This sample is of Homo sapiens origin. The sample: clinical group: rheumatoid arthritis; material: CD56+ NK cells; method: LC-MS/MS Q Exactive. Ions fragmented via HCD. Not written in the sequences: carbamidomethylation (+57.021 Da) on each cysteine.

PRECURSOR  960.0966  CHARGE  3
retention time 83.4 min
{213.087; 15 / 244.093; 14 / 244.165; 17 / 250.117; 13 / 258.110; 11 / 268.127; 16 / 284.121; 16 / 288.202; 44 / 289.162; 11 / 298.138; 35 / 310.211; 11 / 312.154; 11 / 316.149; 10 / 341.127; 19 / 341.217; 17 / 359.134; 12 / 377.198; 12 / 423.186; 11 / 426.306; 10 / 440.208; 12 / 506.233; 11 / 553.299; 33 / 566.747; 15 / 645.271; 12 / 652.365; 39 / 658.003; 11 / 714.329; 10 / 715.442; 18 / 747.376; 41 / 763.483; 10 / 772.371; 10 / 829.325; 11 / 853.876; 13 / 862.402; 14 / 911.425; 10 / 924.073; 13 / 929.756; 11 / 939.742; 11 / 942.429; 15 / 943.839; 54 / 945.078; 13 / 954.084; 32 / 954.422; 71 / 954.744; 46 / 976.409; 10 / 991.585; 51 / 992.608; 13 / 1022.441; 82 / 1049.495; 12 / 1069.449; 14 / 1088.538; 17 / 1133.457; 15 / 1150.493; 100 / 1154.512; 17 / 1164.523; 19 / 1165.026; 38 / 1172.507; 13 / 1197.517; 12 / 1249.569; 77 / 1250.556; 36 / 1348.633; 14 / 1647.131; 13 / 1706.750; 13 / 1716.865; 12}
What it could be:
1. QDPVLVSCDSAPCTVVQCDLQEMAR, 0.99
Modified residues: only the fixed ones
Monoisotopic mass: 2877.2765 Da
Error: -3.0 ppm
Explained intensity: 51%
Cleavages seen: 13 of 24
Precursor neutral mass: 2877.268 Da
Assigned peaks: int. DP 213.087; b_2 244.093; int. QE 258.110; int. PVL 310.211; int. DPV 312.154; int. PCT-H2O 341.127; int. PCT 359.134; y_3 377.198; b_4-NH3 423.186; b_4 440.208; y_4 506.233; b_5 553.299; y_9-H2O++ 566.747; b_6 652.365; y_6 747.376; y_14++ 853.876; y_7 862.402; precursor-H2O+++ 954.084; precursor-NH3+++ 954.422; y_8 1022.441; y_9-NH3 1133.457; y_9 1150.493; b_11-H2O 1154.512; b_11 1172.507; y_10 1249.569; y_11 1348.633; y_14 1706.750